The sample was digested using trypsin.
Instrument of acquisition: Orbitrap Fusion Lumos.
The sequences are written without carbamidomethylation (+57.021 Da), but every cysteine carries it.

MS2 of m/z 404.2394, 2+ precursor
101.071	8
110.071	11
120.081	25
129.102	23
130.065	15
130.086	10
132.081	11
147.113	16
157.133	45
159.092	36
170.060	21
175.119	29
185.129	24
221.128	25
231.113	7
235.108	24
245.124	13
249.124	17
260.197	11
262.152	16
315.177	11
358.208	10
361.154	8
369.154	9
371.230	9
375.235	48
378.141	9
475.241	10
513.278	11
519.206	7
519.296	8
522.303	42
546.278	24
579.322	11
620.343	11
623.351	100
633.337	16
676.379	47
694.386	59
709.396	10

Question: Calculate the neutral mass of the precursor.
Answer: Applying (m/z − 1.00728) × 2 yields 806.464 Da.

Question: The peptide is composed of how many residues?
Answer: 7 residues.

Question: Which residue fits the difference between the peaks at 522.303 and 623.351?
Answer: A gap of 101.048 fits threonine (T), residue mass 101.048.

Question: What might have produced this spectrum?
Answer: LATFLSR (confidence 0.99)

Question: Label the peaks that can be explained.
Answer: imm. F 120.08, a2+ 157.13, y1+ 175.12, b2+ 185.13, int TF-CO 221.13, int TF-H2O 231.11, y2-NH3+ 245.12, int TF 249.12, y2+ 262.15, y3-NH3+ 358.21, y3+ 375.24, y4+ 522.30, y5+ 623.35, y6-H2O+ 676.38, y6+ 694.39

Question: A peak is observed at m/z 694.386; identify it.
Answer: The ion observed at m/z 694.386 is y6+. It represents the last 6 residues (ATFLSR), charge 1+.

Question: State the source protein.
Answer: Peptidase M13 N-terminal domain-containing protein (g.19840, A0A1B6G491, Cuerna arida), residues 89 to 95.

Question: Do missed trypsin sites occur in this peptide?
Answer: No site was missed.